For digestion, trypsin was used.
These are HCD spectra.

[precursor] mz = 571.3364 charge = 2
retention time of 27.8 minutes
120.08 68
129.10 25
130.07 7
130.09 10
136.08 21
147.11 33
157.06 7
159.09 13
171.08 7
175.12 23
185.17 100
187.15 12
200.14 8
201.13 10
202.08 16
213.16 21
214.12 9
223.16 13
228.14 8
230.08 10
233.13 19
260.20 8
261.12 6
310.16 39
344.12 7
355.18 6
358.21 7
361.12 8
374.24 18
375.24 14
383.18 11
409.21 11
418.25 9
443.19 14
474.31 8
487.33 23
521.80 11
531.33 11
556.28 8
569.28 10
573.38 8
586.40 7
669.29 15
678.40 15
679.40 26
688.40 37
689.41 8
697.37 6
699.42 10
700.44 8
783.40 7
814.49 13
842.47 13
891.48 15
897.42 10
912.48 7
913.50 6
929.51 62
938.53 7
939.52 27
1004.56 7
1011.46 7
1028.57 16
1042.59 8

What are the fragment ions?
y1-H2O at 129.10 | y1-NH3 at 130.09 | y1 at 147.11 | a2 at 185.17 | b2 at 213.16 | y2 at 260.20 | int DNN at 344.12 | y3 at 374.24 | int VDNN at 443.19 | y4 at 487.33 | b5 at 556.28 | y5 at 586.40 | y6 at 700.44 | y7 at 814.49 | y8-NH3 at 912.48 | y8 at 929.51 | y9 at 1028.57

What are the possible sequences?
LVDNNVLNIK
Assignment confidence: high, 99%
Other possibilities: n/a